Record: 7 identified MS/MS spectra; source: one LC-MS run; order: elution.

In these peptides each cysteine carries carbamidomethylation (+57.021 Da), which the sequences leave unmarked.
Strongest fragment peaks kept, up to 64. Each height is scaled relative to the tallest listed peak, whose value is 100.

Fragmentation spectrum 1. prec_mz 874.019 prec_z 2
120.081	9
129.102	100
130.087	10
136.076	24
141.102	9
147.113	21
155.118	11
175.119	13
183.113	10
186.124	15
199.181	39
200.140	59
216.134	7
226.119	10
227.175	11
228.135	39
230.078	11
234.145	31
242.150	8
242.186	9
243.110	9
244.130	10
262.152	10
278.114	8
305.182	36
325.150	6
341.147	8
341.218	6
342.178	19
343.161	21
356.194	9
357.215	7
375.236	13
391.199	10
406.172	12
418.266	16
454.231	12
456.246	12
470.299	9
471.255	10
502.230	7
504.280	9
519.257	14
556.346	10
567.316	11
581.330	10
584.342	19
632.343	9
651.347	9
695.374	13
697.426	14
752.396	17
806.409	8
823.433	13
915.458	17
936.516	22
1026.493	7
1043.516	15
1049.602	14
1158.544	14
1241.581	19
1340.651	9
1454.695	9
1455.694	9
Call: IIKDNLIIQNYIASK picked at isotope +1
Reliability: 90%
Next best: -
Chemical formula: C80H136N20O23
Monoisotopic mass: 1745.0087 Da
Identified fragments:
120.081	9 [unknown]
129.102	100 [y1-H2O]
130.087	10 [y1-NH3]
136.076	24 [Imm-Y]
141.102	9 [unknown]
147.113	21 [y1]
155.118	11 [unknown]
175.119	13 [unknown]
183.113	10 [unknown]
186.124	15 [unknown]
199.181	39 [a2]
200.140	59 [unknown]
216.134	7 [y2-H2O]
226.119	10 [unknown]
227.175	11 [b2]
228.135	39 [unknown]
230.078	11 [unknown]
234.145	31 [y2]
242.150	8 [unknown]
242.186	9 [unknown]
243.110	9 [unknown]
244.130	10 [unknown]
262.152	10 [unknown]
278.114	8 [unknown]
305.182	36 [y3]
325.150	6 [unknown]
341.147	8 [unknown]
341.218	6 [internal NLI]
342.178	19 [unknown]
343.161	21 [internal DNL]
356.194	9 [internal IQN]
357.215	7 [internal IKD]
375.236	13 [unknown]
391.199	10 [internal NYI]
406.172	12 [internal QNY]
418.266	16 [y4]
454.231	12 [unknown]
456.246	12 [internal DNLI]
470.299	9 [b4]
471.255	10 [internal IKDN]
502.230	7 [unknown]
504.280	9 [unknown]
519.257	14 [internal IQNY]
556.346	10 [a5]
567.316	11 [b5-NH3]
581.330	10 [y5]
584.342	19 [b5]
632.343	9 [unknown]
651.347	9 [unknown]
695.374	13 [y6]
697.426	14 [b6]
752.396	17 [unknown]
806.409	8 [y7-NH3]
823.433	13 [y7]
915.458	17 [unknown]
936.516	22 [y8]
1026.493	7 [unknown]
1043.516	15 [unknown]
1049.602	14 [y9]
1158.544	14 [unknown]
1241.581	19 [unknown]
1340.651	9 [unknown]
1454.695	9 [unknown]
1455.694	9 [unknown]

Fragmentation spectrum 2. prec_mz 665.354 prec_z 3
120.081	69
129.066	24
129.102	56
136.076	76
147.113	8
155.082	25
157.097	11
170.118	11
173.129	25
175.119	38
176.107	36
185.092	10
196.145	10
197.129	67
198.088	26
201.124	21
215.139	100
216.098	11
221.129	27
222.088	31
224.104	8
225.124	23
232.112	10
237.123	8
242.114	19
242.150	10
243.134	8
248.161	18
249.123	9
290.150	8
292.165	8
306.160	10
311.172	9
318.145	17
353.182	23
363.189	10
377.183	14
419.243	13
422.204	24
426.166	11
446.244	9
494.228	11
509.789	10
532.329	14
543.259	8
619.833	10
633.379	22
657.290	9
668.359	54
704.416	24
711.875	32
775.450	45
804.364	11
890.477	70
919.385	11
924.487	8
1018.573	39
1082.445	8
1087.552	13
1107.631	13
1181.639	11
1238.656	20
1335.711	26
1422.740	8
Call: EIQSISPGYKDAATLIMR picked at isotope +1
Reliability: 99%
Next best: -
Chemical formula: C87H145N23O28S
Monoisotopic mass: 1992.0350 Da
Identified fragments:
120.081	69 [unknown]
129.066	24 [unknown]
129.102	56 [unknown]
136.076	76 [Imm-Y]
147.113	8 [unknown]
155.082	25 [internal PG]
157.097	11 [internal SP-CO]
170.118	11 [unknown]
173.129	25 [internal SI-CO]
175.119	38 [y1]
176.107	36 [unknown]
185.092	10 [internal SP]
196.145	10 [unknown]
197.129	67 [unknown]
198.088	26 [internal QS-H2O]
201.124	21 [internal SI]
215.139	100 [a2]
216.098	11 [internal QS]
221.129	27 [unknown]
222.088	31 [unknown]
224.104	8 [internal SPG-H2O]
225.124	23 [b2-H2O]
232.112	10 [unknown]
237.123	8 [unknown]
242.114	19 [internal SPG]
242.150	10 [internal IQ]
243.134	8 [b2]
248.161	18 [unknown]
249.123	9 [unknown]
290.150	8 [unknown]
292.165	8 [internal YK]
306.160	10 [y2]
311.172	9 [unknown]
318.145	17 [internal PGY]
353.182	23 [b3-H2O]
363.189	10 [unknown]
377.183	14 [unknown]
419.243	13 [y3]
422.204	24 [unknown]
426.166	11 [unknown]
446.244	9 [unknown]
494.228	11 [unknown]
509.789	10 [y9^2]
532.329	14 [y4]
543.259	8 [unknown]
619.833	10 [y11^2]
633.379	22 [y5]
657.290	9 [unknown]
668.359	54 [y12^2]
704.416	24 [y6]
711.875	32 [y13^2]
775.450	45 [y7]
804.364	11 [unknown]
890.477	70 [y8]
919.385	11 [unknown]
924.487	8 [unknown]
1018.573	39 [y9]
1082.445	8 [unknown]
1087.552	13 [unknown]
1107.631	13 [unknown]
1181.639	11 [y10]
1238.656	20 [y11]
1335.711	26 [y12]
1422.740	8 [y13]

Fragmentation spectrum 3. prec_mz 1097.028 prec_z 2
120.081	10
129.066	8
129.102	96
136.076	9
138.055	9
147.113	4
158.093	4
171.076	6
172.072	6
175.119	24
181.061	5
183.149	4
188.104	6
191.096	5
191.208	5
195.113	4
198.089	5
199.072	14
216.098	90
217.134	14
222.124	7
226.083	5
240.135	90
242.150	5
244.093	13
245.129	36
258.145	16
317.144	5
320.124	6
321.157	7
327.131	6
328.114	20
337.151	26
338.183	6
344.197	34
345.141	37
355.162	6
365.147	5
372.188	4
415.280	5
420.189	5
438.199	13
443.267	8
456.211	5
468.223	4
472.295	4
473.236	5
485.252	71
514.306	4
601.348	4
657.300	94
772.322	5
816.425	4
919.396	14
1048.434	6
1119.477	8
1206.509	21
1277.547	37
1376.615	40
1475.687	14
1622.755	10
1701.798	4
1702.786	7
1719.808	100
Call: TNEKPFVVASAEFN[Deamidated]GDFYR picked at isotope +1
Reliability: 90%
Next best: -
Chemical formula: C100H142N24O32
Monoisotopic mass: 2191.0222 Da
Identified fragments:
120.081	10 [Imm-F]
129.066	8 [unknown]
129.102	96 [unknown]
136.076	9 [Imm-Y]
138.055	9 [unknown]
147.113	4 [unknown]
158.093	4 [y1-NH3]
171.076	6 [unknown]
172.072	6 [unknown]
175.119	24 [y1]
181.061	5 [unknown]
183.149	4 [unknown]
188.104	6 [a2]
191.096	5 [unknown]
191.208	5 [unknown]
195.113	4 [unknown]
198.089	5 [b2-H2O]
199.072	14 [b2-NH3]
216.098	90 [b2]
217.134	14 [internal PF-CO]
222.124	7 [unknown]
226.083	5 [internal NE-H2O]
240.135	90 [internal EK-H2O]
242.150	5 [unknown]
244.093	13 [internal NE]
245.129	36 [internal PF]
258.145	16 [internal EK]
317.144	5 [a3]
320.124	6 [internal FN[Deamidated]G]
321.157	7 [y2-NH3]
327.131	6 [b3-H2O]
328.114	20 [b3-NH3]
337.151	26 [unknown]
338.183	6 [y2]
344.197	34 [internal PFV]
345.141	37 [b3]
355.162	6 [unknown]
365.147	5 [unknown]
372.188	4 [internal NEK]
415.280	5 [unknown]
420.189	5 [unknown]
438.199	13 [unknown]
443.267	8 [internal PFVV]
456.211	5 [b4-NH3]
468.223	4 [y3-NH3]
472.295	4 [internal KPFV]
473.236	5 [b4]
485.252	71 [y3]
514.306	4 [internal PFVVA]
601.348	4 [unknown]
657.300	94 [y5]
772.322	5 [y6]
816.425	4 [b7]
919.396	14 [y7]
1048.434	6 [y8]
1119.477	8 [y9]
1206.509	21 [y10]
1277.547	37 [y11]
1376.615	40 [y12]
1475.687	14 [y13]
1622.755	10 [y14]
1701.798	4 [y15-H2O]
1702.786	7 [y15-NH3]
1719.808	100 [y15]

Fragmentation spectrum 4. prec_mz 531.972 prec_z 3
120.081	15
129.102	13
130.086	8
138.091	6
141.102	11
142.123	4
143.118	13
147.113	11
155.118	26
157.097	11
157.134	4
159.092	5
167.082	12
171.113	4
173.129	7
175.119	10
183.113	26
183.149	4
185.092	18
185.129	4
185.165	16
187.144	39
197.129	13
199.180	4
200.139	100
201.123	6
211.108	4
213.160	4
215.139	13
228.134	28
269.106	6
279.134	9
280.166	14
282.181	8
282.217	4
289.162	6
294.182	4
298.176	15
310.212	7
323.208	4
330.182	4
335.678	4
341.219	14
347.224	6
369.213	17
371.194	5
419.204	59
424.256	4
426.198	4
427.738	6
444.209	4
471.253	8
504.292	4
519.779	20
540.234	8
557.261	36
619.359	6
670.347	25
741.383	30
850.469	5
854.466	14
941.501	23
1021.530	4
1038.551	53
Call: NLLTIPSLAIHMNR picked at isotope +1
Reliability: 99%
Next best: -
Chemical formula: C70H121N21O19S
Monoisotopic mass: 1591.8868 Da
Identified fragments:
120.081	15 [unknown]
129.102	13 [unknown]
130.086	8 [unknown]
138.091	6 [unknown]
141.102	11 [unknown]
142.123	4 [unknown]
143.118	13 [unknown]
147.113	11 [unknown]
155.118	26 [unknown]
157.097	11 [internal PS-CO]
157.134	4 [internal LA-CO]
159.092	5 [unknown]
167.082	12 [internal PS-H2O]
171.113	4 [unknown]
173.129	7 [internal SL-CO]
175.119	10 [y1]
183.113	26 [internal SL-H2O]
183.149	4 [unknown]
185.092	18 [internal PS]
185.129	4 [internal LA]
185.165	16 [unknown]
187.144	39 [internal LT-CO]
197.129	13 [internal LT-H2O]
199.180	4 [unknown]
200.139	100 [a2]
201.123	6 [internal SL]
211.108	4 [b2-NH3]
213.160	4 [unknown]
215.139	13 [internal LT]
228.134	28 [b2]
269.106	6 [internal HM]
279.134	9 [y4^2]
280.166	14 [internal IPS-H2O]
282.181	8 [unknown]
282.217	4 [unknown]
289.162	6 [y2]
294.182	4 [unknown]
298.176	15 [internal IPS]
310.212	7 [unknown]
323.208	4 [b3-H2O]
330.182	4 [unknown]
335.678	4 [y5^2]
341.219	14 [b3]
347.224	6 [unknown]
369.213	17 [internal PSLA]
371.194	5 [y6^2]
419.204	59 [unknown]
424.256	4 [b4-H2O]
426.198	4 [unknown]
427.738	6 [y7^2]
444.209	4 [unknown]
471.253	8 [y8^2]
504.292	4 [unknown]
519.779	20 [y9^2]
540.234	8 [y4-NH3]
557.261	36 [y4]
619.359	6 [internal PSLAIH]
670.347	25 [y5]
741.383	30 [y6]
850.469	5 [unknown]
854.466	14 [y7]
941.501	23 [y8]
1021.530	4 [y9-NH3]
1038.551	53 [y9]

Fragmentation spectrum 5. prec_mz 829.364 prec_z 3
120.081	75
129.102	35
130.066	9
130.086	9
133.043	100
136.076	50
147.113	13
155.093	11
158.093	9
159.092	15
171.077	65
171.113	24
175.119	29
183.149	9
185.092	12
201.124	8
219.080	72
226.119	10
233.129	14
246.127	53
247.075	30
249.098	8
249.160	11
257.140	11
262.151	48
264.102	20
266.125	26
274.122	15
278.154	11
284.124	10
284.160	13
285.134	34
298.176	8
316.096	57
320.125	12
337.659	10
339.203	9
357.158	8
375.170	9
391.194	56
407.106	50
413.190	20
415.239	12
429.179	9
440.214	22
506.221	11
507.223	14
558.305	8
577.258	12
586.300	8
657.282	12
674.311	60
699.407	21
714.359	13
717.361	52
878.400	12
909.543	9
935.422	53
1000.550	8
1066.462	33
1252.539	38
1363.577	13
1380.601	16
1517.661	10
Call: DMCITTVFHQWMGGFPADESR picked at isotope +1
Reliability: 99%
Next best: -
Chemical formula: C108H157N29O33S3
Monoisotopic mass: 2484.0661 Da
Identified fragments:
120.081	75 [Imm-F]
129.102	35 [unknown]
130.066	9 [unknown]
130.086	9 [unknown]
133.043	100 [Imm-C(cam)]
136.076	50 [unknown]
147.113	13 [unknown]
155.093	11 [unknown]
158.093	9 [y1-NH3]
159.092	15 [Imm-W]
171.077	65 [unknown]
171.113	24 [unknown]
175.119	29 [y1]
183.149	9 [unknown]
185.092	12 [unknown]
201.124	8 [internal TV]
219.080	72 [a2]
226.119	10 [unknown]
233.129	14 [unknown]
246.127	53 [internal CI-CO]
247.075	30 [b2]
249.098	8 [unknown]
249.160	11 [unknown]
257.140	11 [internal FH-CO]
262.151	48 [y2]
264.102	20 [unknown]
266.125	26 [internal HQ]
274.122	15 [internal CI]
278.154	11 [unknown]
284.124	10 [internal PAD]
284.160	13 [unknown]
285.134	34 [internal FH]
298.176	8 [unknown]
316.096	57 [unknown]
320.125	12 [unknown]
337.659	10 [y6^2]
339.203	9 [unknown]
357.158	8 [internal CIT-H2O]
375.170	9 [internal CIT]
391.194	56 [y3]
407.106	50 [b3]
413.190	20 [internal FHQ]
415.239	12 [unknown]
429.179	9 [unknown]
440.214	22 [unknown]
506.221	11 [y4]
507.223	14 [y4 iso1]
558.305	8 [unknown]
577.258	12 [y5]
586.300	8 [unknown]
657.282	12 [y6-NH3]
674.311	60 [y6]
699.407	21 [unknown]
714.359	13 [unknown]
717.361	52 [unknown]
878.400	12 [y8]
909.543	9 [unknown]
935.422	53 [y9]
1000.550	8 [unknown]
1066.462	33 [y10]
1252.539	38 [y11]
1363.577	13 [y12-NH3]
1380.601	16 [y12]
1517.661	10 [y13]

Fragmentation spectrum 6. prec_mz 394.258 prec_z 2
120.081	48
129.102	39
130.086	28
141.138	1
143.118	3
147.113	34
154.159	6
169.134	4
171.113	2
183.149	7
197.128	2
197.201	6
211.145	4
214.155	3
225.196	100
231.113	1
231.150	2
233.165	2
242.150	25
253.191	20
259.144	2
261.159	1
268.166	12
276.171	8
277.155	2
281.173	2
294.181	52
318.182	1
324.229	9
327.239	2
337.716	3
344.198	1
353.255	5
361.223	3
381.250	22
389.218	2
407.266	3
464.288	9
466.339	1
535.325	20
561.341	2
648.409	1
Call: [Delta:H(2)C(2)]-LLAGIFK
Reliability: 90%
Next best: -
Monoisotopic mass: 786.5004 Da
Identified fragments:
120.081	48 [Imm-F]
129.102	39 [y1-H2O]
130.086	28 [y1-NH3]
141.138	1 [unknown]
143.118	3 [internal GI-CO]
147.113	34 [y1]
154.159	6 [unknown]
169.134	4 [unknown]
171.113	2 [internal GI]
183.149	7 [unknown]
197.128	2 [unknown]
197.201	6 [unknown]
211.145	4 [unknown]
214.155	3 [unknown]
225.196	100 [a2]
231.113	1 [unknown]
231.150	2 [unknown]
233.165	2 [internal IF-CO]
242.150	25 [internal LAG]
253.191	20 [b2]
259.144	2 [unknown]
261.159	1 [internal IF]
268.166	12 [y5^2]
276.171	8 [y2-H2O]
277.155	2 [y2-NH3]
281.173	2 [unknown]
294.181	52 [y2]
318.182	1 [internal GIF]
324.229	9 [b3]
327.239	2 [unknown]
337.716	3 [unknown]
344.198	1 [unknown]
353.255	5 [a4]
361.223	3 [unknown]
381.250	22 [b4]
389.218	2 [internal AGIF]
407.266	3 [y3]
464.288	9 [y4]
466.339	1 [unknown]
535.325	20 [y5]
561.341	2 [unknown]
648.409	1 [y6]

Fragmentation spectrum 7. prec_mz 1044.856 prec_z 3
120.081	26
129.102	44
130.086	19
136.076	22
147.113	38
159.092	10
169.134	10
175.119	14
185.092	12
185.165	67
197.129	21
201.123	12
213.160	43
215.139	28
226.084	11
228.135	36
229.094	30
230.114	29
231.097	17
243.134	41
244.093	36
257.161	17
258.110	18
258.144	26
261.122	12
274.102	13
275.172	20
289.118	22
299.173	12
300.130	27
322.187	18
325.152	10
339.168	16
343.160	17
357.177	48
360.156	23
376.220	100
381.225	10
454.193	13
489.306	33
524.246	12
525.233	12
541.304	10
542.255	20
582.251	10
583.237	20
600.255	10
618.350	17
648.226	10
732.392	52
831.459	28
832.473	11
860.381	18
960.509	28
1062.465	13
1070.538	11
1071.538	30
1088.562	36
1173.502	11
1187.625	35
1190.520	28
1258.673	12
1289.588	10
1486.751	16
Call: VITDGMNEMAAGVIEINNAVQEVNEITQK picked at isotope +2
Reliability: 99%
Next best: -
Chemical formula: C131H220N36O48S2
Monoisotopic mass: 3129.5322 Da
Identified fragments:
120.081	26 [unknown]
129.102	44 [y1-H2O]
130.086	19 [y1-NH3]
136.076	22 [unknown]
147.113	38 [y1]
159.092	10 [unknown]
169.134	10 [unknown]
175.119	14 [unknown]
185.092	12 [unknown]
185.165	67 [a2]
197.129	21 [internal IT-H2O]
201.123	12 [unknown]
213.160	43 [b2]
215.139	28 [internal IT]
226.084	11 [internal NE-H2O]
228.135	36 [internal IN]
229.094	30 [internal NN]
230.114	29 [internal TQ]
231.097	17 [unknown]
243.134	41 [internal IE]
244.093	36 [internal NE]
257.161	17 [y2-H2O]
258.110	18 [internal QE]
258.144	26 [y2-NH3]
261.122	12 [unknown]
274.102	13 [internal TDG]
275.172	20 [y2]
289.118	22 [unknown]
299.173	12 [internal AVQ]
300.130	27 [internal NNA]
322.187	18 [unknown]
325.152	10 [internal EVN-H2O]
339.168	16 [internal EIN-H2O]
343.160	17 [internal EVN]
357.177	48 [internal EIN]
360.156	23 [unknown]
376.220	100 [y3]
381.225	10 [unknown]
454.193	13 [unknown]
489.306	33 [y4]
524.246	12 [unknown]
525.233	12 [unknown]
541.304	10 [unknown]
542.255	20 [unknown]
582.251	10 [unknown]
583.237	20 [unknown]
600.255	10 [unknown]
618.350	17 [y5]
648.226	10 [unknown]
732.392	52 [y6]
831.459	28 [y7]
832.473	11 [unknown]
860.381	18 [b8]
960.509	28 [y8]
1062.465	13 [b10]
1070.538	11 [unknown]
1071.538	30 [y9-NH3]
1088.562	36 [y9]
1173.502	11 [b12-NH3]
1187.625	35 [y10]
1190.520	28 [b12]
1258.673	12 [y11]
1289.588	10 [b13]
1486.751	16 [y13]

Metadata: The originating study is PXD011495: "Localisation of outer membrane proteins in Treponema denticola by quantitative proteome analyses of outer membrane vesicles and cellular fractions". The sample analysed here came from Treponema denticola ATCC 35405. Sample conditions: strain: ATCC 35405. For digestion, trypsin was used. Peptides were fragmented with HCD and the spectra were recorded on Q Exactive.